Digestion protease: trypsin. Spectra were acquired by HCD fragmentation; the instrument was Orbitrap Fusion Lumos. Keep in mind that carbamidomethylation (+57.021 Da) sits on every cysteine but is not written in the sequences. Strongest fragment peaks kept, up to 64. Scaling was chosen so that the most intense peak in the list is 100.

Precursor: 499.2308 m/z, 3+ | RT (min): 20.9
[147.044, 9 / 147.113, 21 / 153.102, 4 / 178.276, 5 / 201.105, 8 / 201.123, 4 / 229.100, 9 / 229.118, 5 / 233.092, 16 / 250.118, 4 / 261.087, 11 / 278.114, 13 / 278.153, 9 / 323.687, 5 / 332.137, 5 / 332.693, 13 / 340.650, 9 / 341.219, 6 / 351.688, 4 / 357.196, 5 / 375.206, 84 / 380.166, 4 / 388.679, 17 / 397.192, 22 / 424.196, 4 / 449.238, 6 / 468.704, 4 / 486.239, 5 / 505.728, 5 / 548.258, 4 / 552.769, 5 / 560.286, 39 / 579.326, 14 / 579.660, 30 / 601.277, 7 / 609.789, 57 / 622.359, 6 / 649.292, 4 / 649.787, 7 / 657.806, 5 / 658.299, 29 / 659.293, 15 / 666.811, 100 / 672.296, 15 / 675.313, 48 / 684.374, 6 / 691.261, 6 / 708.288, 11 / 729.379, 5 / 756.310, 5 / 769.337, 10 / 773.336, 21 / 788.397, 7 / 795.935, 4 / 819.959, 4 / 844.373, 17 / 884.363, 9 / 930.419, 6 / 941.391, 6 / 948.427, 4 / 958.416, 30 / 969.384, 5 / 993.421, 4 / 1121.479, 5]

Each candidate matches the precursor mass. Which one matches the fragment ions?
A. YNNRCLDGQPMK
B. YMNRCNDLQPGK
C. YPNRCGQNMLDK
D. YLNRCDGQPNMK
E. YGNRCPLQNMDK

A, namely YNNRCLDGQPMK.

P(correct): 99%
Fragment assignments: 147.11 is y1 | 201.11 is PM-CO internal | 201.12 is LD-CO internal | 229.10 is PM internal | 229.12 is LD internal | 250.12 is a2 | 261.09 is b2-NH3 | 278.11 is b2 | 278.15 is y2 | 357.20 is y3-H2O | 375.21 is y3 | 468.70 is b7^2 | 486.24 is y4-NH3 | 548.26 is b4 | 552.77 is y9^2 | 560.29 is y5 | 601.28 is y10-NH3^2 | 609.79 is y10^2 | 657.81 is y11-H2O^2 | 666.81 is y11^2 | 675.31 is y6 | 691.26 is b5-NH3 | 708.29 is b5 | 788.40 is y7 | 930.42 is y8-H2O | 948.43 is y8 | 993.42 is b8 | 1121.48 is b9